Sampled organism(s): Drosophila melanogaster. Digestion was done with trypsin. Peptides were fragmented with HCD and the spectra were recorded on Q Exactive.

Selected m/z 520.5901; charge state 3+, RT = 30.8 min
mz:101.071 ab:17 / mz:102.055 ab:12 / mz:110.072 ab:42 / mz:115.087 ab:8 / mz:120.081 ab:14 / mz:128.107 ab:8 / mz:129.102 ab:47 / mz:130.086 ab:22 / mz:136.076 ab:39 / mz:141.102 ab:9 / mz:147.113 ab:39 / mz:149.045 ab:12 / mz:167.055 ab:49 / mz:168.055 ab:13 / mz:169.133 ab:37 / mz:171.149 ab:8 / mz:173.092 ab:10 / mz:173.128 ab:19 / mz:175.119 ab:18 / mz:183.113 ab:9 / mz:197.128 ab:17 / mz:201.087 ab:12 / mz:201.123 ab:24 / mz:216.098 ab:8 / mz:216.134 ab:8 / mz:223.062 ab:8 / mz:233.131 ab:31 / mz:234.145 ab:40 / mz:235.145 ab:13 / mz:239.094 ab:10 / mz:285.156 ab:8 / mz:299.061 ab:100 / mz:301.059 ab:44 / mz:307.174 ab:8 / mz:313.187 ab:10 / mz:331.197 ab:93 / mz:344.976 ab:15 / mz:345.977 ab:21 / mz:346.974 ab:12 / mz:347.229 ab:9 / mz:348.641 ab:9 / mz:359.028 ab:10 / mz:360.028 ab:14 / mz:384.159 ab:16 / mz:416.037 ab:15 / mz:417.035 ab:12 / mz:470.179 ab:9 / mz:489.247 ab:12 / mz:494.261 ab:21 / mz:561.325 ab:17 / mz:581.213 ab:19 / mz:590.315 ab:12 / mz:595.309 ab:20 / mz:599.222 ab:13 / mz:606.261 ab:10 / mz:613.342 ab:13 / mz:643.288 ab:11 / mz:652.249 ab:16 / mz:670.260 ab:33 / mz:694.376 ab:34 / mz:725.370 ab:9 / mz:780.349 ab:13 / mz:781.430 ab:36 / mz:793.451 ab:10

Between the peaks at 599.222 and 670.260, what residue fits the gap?
Difference 71.038, in line with alanine (A) (residue mass 71.037).

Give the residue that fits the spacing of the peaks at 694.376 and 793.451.
The observed gap, 99.075, agrees with the residue mass of valine (V), 99.068.

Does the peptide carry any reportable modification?
Yes; oxidation on M2.

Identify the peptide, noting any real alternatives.
EM(+15.99)HGQAPVVTYPSK [0.99]

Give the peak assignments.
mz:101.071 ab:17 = imm Q / mz:102.055 ab:12 = a1 / mz:110.072 ab:42 = imm H / mz:115.087 ab:8 = ? / mz:120.081 ab:14 = ? / mz:128.107 ab:8 = ? / mz:129.102 ab:47 = y1-H2O / mz:130.086 ab:22 = y1-NH3 / mz:136.076 ab:39 = imm Y / mz:141.102 ab:9 = ? / mz:147.113 ab:39 = y1 / mz:149.045 ab:12 = ? / mz:167.055 ab:49 = ? / mz:168.055 ab:13 = ? / mz:169.133 ab:37 = ? / mz:171.149 ab:8 = ? / mz:173.092 ab:10 = ? / mz:173.128 ab:19 = ? / mz:175.119 ab:18 = ? / mz:183.113 ab:9 = ? / mz:197.128 ab:17 = ? / mz:201.087 ab:12 = ? / mz:201.123 ab:24 = ? / mz:216.098 ab:8 = ? / mz:216.134 ab:8 = y2-H2O / mz:223.062 ab:8 = ? / mz:233.131 ab:31 = ? / mz:234.145 ab:40 = y2 / mz:235.145 ab:13 = ? / mz:239.094 ab:10 = ? / mz:285.156 ab:8 = ? / mz:299.061 ab:100 = ? / mz:301.059 ab:44 = ? / mz:307.174 ab:8 = ? / mz:313.187 ab:10 = y3-H2O / mz:331.197 ab:93 = y3 / mz:344.976 ab:15 = ? / mz:345.977 ab:21 = ? / mz:346.974 ab:12 = ? / mz:347.229 ab:9 = ? / mz:348.641 ab:9 = ? / mz:359.028 ab:10 = ? / mz:360.028 ab:14 = ? / mz:384.159 ab:16 = b7^2+ / mz:416.037 ab:15 = ? / mz:417.035 ab:12 = ? / mz:470.179 ab:9 = int M(+15.99)HGQ / mz:489.247 ab:12 = ? / mz:494.261 ab:21 = y4 / mz:561.325 ab:17 = ? / mz:581.213 ab:19 = b5-H2O / mz:590.315 ab:12 = ? / mz:595.309 ab:20 = y5 / mz:599.222 ab:13 = b5 / mz:606.261 ab:10 = b6-CH4SO / mz:613.342 ab:13 = ? / mz:643.288 ab:11 = ? / mz:652.249 ab:16 = b6-H2O / mz:670.260 ab:33 = b6 / mz:694.376 ab:34 = y6 / mz:725.370 ab:9 = ? / mz:780.349 ab:13 = ? / mz:781.430 ab:36 = ? / mz:793.451 ab:10 = y7

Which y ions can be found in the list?
y1, y2, y3, y4, y5, y6 and y7.